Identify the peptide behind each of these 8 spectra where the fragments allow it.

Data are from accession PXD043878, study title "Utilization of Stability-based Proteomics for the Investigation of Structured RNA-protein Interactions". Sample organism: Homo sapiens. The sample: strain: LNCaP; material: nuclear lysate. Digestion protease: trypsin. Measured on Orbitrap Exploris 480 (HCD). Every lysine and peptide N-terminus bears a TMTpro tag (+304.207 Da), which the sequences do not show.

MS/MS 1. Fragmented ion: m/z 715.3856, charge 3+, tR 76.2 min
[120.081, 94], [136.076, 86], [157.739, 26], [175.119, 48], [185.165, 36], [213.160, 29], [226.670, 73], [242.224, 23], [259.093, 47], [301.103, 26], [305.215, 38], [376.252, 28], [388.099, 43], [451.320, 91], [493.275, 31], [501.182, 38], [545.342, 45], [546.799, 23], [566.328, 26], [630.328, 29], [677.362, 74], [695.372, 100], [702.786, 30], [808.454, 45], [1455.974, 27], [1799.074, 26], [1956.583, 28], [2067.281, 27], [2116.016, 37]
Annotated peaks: no ion series assigned
Hits: unassigned

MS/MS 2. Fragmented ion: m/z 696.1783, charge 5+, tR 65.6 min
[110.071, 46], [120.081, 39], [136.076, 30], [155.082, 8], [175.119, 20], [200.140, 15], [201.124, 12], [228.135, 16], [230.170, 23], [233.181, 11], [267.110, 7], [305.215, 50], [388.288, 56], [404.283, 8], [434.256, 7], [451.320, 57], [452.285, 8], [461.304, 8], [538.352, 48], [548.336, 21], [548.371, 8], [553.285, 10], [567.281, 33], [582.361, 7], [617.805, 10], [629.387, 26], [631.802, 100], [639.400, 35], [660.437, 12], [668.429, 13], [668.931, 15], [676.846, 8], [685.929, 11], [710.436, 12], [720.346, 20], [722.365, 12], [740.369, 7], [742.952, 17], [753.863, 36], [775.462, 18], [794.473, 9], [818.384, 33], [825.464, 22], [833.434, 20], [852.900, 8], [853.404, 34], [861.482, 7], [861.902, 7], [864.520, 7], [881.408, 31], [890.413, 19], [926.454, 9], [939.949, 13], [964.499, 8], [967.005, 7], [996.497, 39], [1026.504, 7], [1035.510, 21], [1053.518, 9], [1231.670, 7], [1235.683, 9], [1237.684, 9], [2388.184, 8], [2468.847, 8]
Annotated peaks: no ion series assigned
Hits: unidentified

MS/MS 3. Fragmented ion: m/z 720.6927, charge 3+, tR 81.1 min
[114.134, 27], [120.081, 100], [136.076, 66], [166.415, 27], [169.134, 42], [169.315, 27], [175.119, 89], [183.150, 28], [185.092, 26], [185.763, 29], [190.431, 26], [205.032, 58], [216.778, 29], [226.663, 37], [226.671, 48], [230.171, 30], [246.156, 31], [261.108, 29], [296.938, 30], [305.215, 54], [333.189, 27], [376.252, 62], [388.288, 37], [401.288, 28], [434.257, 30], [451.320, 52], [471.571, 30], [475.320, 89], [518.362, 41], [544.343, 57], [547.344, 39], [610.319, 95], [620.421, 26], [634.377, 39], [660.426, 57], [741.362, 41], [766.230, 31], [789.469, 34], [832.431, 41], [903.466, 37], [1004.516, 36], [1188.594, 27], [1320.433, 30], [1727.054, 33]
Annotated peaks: no ion series assigned
Hits: no reliable match

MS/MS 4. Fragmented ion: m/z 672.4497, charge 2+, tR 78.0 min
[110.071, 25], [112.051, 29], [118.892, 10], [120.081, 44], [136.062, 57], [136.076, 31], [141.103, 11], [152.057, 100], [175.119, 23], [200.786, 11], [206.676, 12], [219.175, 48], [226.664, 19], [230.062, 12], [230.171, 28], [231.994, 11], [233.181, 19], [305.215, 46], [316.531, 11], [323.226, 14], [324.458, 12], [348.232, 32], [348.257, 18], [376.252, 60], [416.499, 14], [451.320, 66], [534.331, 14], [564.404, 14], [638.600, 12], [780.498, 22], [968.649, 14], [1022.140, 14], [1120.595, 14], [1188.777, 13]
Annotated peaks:
* 451.32 = y1
* 564.40 = y2
* 968.65 = y6
* 376.25 = b1
* 780.50 = b5
* 348.26 = a1
* 305.22 = tag ion
Hits:
- APPIPLK, 0.30

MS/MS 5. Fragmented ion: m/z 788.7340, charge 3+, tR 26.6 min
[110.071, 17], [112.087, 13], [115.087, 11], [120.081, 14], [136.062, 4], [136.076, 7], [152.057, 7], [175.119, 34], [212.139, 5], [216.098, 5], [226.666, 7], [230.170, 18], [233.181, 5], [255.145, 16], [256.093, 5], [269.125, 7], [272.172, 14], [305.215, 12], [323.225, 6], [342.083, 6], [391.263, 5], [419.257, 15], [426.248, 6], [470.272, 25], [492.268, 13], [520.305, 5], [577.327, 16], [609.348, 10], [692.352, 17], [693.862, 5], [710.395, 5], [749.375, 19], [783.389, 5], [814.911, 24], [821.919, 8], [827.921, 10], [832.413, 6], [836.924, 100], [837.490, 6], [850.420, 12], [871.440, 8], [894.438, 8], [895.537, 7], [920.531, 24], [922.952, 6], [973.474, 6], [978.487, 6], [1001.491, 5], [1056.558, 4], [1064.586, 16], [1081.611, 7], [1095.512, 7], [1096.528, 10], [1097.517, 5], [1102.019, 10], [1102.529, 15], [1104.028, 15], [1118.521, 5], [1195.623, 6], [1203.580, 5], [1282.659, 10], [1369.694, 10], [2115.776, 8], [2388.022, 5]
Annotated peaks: no ion series assigned
Hits: not identified

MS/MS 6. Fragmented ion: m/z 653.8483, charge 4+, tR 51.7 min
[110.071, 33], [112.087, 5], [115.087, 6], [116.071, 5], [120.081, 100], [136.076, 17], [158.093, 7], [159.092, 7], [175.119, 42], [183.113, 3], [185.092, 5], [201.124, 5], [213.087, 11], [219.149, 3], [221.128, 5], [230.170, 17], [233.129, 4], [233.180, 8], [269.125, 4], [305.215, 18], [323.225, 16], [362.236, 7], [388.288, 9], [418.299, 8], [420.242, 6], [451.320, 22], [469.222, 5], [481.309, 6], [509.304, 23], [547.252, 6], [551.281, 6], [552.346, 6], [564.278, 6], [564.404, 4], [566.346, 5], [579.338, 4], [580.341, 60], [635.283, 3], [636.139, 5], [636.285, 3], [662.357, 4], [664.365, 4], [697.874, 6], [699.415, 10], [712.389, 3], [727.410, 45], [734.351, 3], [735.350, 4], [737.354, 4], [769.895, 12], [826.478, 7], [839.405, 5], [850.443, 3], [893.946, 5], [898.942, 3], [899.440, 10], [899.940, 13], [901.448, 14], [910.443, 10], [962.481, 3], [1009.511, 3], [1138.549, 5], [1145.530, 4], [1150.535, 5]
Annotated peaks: no ion series assigned
Hits: unidentified

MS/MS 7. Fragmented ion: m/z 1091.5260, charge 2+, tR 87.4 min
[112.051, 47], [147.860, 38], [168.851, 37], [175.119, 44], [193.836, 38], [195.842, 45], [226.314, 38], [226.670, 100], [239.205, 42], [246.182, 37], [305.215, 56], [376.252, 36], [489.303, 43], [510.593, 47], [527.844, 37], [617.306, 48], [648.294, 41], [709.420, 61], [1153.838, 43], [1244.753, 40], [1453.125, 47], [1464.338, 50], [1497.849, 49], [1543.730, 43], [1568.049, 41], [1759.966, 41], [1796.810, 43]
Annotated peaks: no ion series assigned
Hits: no peptide assigned

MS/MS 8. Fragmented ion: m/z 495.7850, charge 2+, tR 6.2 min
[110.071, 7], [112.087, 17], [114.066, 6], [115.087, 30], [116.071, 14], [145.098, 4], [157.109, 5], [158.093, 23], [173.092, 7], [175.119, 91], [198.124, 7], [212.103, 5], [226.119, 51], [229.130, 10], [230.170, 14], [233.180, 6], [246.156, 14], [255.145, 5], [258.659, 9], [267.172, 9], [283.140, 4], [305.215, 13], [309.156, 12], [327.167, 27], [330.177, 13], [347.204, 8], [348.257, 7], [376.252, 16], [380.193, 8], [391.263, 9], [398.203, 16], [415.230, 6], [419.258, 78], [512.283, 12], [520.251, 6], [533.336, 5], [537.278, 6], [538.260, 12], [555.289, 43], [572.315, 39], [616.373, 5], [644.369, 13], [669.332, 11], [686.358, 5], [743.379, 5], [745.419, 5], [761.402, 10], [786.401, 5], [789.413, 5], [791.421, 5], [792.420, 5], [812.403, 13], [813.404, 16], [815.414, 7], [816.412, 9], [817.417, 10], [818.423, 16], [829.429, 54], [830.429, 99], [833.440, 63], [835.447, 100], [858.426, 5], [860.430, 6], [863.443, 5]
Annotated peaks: no ion series assigned
Hits: unassigned